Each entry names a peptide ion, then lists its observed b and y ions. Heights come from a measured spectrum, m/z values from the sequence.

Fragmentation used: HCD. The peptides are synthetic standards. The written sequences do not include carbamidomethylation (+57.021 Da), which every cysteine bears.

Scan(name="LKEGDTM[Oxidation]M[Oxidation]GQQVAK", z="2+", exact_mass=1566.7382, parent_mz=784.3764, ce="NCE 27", msms=[(147.113,50,"y1"),(218.150,75,"y2"),(242.186,100,"b2"),(317.218,25,"y3"),(371.229,50,"b3"),(543.277,75,"b5"),(663.787,25,"y12++"),(727.834,75,"y13++"),(1025.475,50,"y9"),(1197.524,75,"y11"),(1326.566,100,"y12"),(1350.603,25,"b12")])

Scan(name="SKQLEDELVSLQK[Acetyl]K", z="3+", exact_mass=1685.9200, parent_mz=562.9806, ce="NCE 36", msms=[(147.113,6,"y1"),(159.113,2,"y2++"),(216.134,9,"b2"),(279.684,2,"y4++"),(317.218,53,"y2"),(323.200,2,"y5++"),(344.193,7,"b3"),(351.177,2,"b6++"),(372.734,1,"y6++"),(415.698,1,"b7++"),(445.277,23,"y3"),(457.277,8,"b4"),(472.240,1,"b8++"),(558.361,23,"y4"),(586.320,10,"b5"),(645.393,100,"y5"),(701.346,14,"b6"),(744.461,32,"y6"),(830.389,27,"b7"),(857.545,3,"y7"),(943.473,17,"b8")])

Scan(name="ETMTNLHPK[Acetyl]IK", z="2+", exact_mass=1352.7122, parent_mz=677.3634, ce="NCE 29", msms=[(147.113,25,"y1"),(231.098,16,"b2"),(260.197,8,"y2"),(430.302,7,"y3"),(446.274,3,"y7++"),(496.798,17,"y8++"),(527.355,100,"y4"),(562.318,20,"y9++"),(604.311,3,"b10++"),(612.842,12,"y10++"),(664.414,37,"y5"),(690.313,4,"b6"),(777.498,17,"y6"),(827.372,16,"b7"),(891.541,26,"y7"),(992.589,34,"y8"),(1123.629,17,"y9"),(1207.614,8,"b10")])

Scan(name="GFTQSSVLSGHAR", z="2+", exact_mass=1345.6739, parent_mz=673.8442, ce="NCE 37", msms=[(175.119,17,"y1"),(205.097,22,"b2"),(246.156,8,"y2"),(306.145,12,"b3"),(320.680,2,"y6++"),(383.215,5,"y3"),(440.236,18,"y4"),(521.235,2,"b5"),(527.268,50,"y5"),(640.353,64,"y6"),(739.421,28,"y7"),(826.453,57,"y8"),(913.485,100,"y9"),(1041.544,24,"y10"),(1142.591,12,"y11")])

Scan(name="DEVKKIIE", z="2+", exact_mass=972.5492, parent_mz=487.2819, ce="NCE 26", msms=[(148.060,100,"y1"),(245.077,79,"b2"),(261.145,42,"y2"),(344.145,9,"b3"),(357.213,5,"b6++"),(365.247,56,"y6++"),(374.229,2,"y3"),(413.755,45,"b7++"),(429.768,29,"y7++"),(472.240,3,"b4"),(502.324,18,"y4"),(600.335,12,"b5"),(630.419,41,"y5"),(713.419,37,"b6"),(729.487,35,"y6"),(826.503,29,"b7")])

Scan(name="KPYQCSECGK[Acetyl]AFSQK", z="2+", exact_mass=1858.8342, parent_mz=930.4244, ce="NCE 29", msms=[(147.113,11,"y1"),(226.155,19,"b2"),(275.171,16,"y2"),(362.203,100,"y3"),(389.218,13,"b3"),(509.272,63,"y4"),(580.309,51,"y5"),(676.292,13,"b11++"),(807.436,17,"y7"),(857.372,17,"b14++"),(866.377,51,"y14++"),(893.382,12,"b7"),(967.467,17,"y8"),(1183.541,18,"y10"),(1280.540,37,"b10"),(1343.572,40,"y11"),(1351.577,33,"b11"),(1471.630,18,"y12"),(1498.645,37,"b12"),(1634.694,19,"y13")])

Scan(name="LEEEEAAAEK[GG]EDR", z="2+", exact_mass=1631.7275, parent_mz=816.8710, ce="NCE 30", msms=[(175.119,17,"y1"),(243.134,48,"b2"),(372.177,25,"b3"),(419.188,16,"y3"),(661.326,27,"y4"),(760.329,15,"y12++"),(772.336,15,"b7"),(790.369,42,"y5"),(861.406,82,"y6"),(932.443,100,"y7"),(1003.480,73,"y8"),(1132.523,41,"y9"),(1261.566,38,"y10"),(1390.608,18,"y11")])

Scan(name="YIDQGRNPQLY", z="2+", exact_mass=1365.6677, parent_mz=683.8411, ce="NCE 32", msms=[(182.081,25,"y1"),(277.155,51,"b2"),(295.165,28,"y2"),(392.182,21,"b3"),(423.224,2,"y3"),(424.206,11,"b7++"),(472.733,12,"b8++"),(520.277,12,"y4"),(536.762,21,"b9++"),(577.262,1,"b5"),(593.304,7,"b10++"),(634.320,2,"y5"),(733.363,15,"b6"),(790.421,6,"y6"),(847.406,81,"b7"),(944.458,4,"b8"),(975.501,37,"y8"),(1072.517,53,"b9"),(1090.528,100,"y9"),(1185.601,4,"b10"),(1203.612,5,"y10")])

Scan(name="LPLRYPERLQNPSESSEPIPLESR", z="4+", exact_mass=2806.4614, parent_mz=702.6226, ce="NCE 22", msms=[(211.144,11,"b2"),(262.151,2,"y2"),(301.169,56,"y5++"),(391.194,2,"y3"),(406.237,38,"y7++"),(470.759,2,"y8++"),(504.278,2,"y4"),(522.291,1,"b13+++"),(565.306,5,"b14+++"),(594.316,5,"b15+++"),(601.330,100,"y5"),(623.327,1,"b16+++"),(633.870,2,"b10++"),(666.341,14,"b17+++"),(690.891,9,"b11++"),(698.692,22,"b18+++"),(714.414,3,"y6"),(736.387,4,"b19+++"),(782.933,4,"b13++"),(811.467,52,"y7"),(847.455,14,"b14++"),(890.971,13,"b15++"),(934.487,12,"b16++"),(940.510,2,"y8"),(999.008,71,"b17++"),(1027.542,1,"y9"),(1104.076,17,"b19++")])

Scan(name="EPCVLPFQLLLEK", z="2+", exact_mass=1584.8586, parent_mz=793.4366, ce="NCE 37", msms=[(147.113,14,"y1"),(276.155,14,"y2"),(387.133,16,"b3"),(389.239,22,"y3"),(486.202,5,"b4"),(494.297,5,"y8++"),(502.324,32,"y4"),(615.408,22,"y5"),(743.466,14,"y6"),(890.535,11,"y7"),(987.587,100,"y8"),(1100.671,27,"y9"),(1199.740,5,"y10"),(1359.771,3,"y11")])

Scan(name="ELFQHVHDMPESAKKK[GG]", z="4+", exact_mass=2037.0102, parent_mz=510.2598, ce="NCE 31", msms=[(131.081,3,"y1++"),(243.134,9,"b2"),(261.156,14,"y1"),(294.695,6,"y4++"),(338.211,30,"y5++"),(428.884,11,"y10+++"),(451.259,69,"y7++"),(461.906,10,"y11+++"),(507.593,56,"y12+++"),(516.779,20,"y8++"),(517.346,14,"y3"),(550.279,14,"y13+++"),(569.261,5,"b9++"),(574.292,18,"y9++"),(588.383,11,"y4"),(593.294,8,"b15+++"),(599.302,100,"y14+++"),(636.996,8,"y15+++"),(642.822,46,"y10++"),(655.320,5,"b5"),(675.415,25,"y5"),(692.356,19,"y11++"),(760.886,31,"y12++"),(804.457,10,"y6"),(901.510,35,"y7")])

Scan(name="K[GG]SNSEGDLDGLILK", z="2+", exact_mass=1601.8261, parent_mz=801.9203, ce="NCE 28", msms=[(147.113,50,"y1"),(260.197,68,"y2"),(330.177,50,"b2"),(373.281,43,"y3"),(444.220,33,"b3"),(531.252,18,"b4"),(543.386,57,"y5"),(559.241,9,"b10++"),(615.784,6,"b11++"),(658.413,18,"y6"),(660.295,30,"b5"),(672.326,12,"b12++"),(771.497,30,"y7"),(832.343,17,"b7"),(886.524,20,"y8"),(943.546,100,"y9"),(945.427,10,"b8"),(1060.454,21,"b9"),(1072.589,47,"y10"),(1117.476,18,"b10"),(1159.620,66,"y11"),(1230.560,48,"b11"),(1273.663,90,"y12"),(1343.644,34,"b12"),(1360.695,58,"y13"),(1456.728,21,"b13")])